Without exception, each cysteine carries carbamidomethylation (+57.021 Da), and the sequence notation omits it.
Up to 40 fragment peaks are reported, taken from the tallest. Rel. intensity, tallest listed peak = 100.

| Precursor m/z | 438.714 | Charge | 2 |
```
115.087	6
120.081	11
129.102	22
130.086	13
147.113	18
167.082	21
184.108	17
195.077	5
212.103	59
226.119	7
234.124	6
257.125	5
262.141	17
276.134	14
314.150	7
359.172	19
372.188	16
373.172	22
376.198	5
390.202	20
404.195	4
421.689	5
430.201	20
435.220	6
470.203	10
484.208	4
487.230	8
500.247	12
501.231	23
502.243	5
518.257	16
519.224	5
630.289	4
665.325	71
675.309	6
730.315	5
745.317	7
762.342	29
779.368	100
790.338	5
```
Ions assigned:
120.08 F immonium
129.10 y1-H2O
130.09 y1-NH3
147.11 y1
184.11 a2
195.08 b2-NH3
212.10 b2
257.13 int(QQ)
262.14 y2
276.13 int(FQ)
359.17 b3
372.19 y3-H2O
373.17 y3-NH3
390.20 y3
404.20 int(FQQ)
430.20 precursor-NH3 2+
470.20 b4-NH3
487.23 b4
500.25 y4-H2O
501.23 y4-NH3
518.26 y4
665.33 y5
730.32 b6
762.34 y6-NH3
779.37 y6
Best match: PNFQQDK, probability 99%
PTMs: none
Elemental formula: C38H57N11O13
Intensity explained: 85%
Backbone bonds with an ion: 6 of 6
Organism: Homo sapiens
Measured neutral mass: 875.413 Da
Residues whose order the peaks leave open: none

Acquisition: Source organism: Homo sapiens. MS/MS fragmentation: HCD.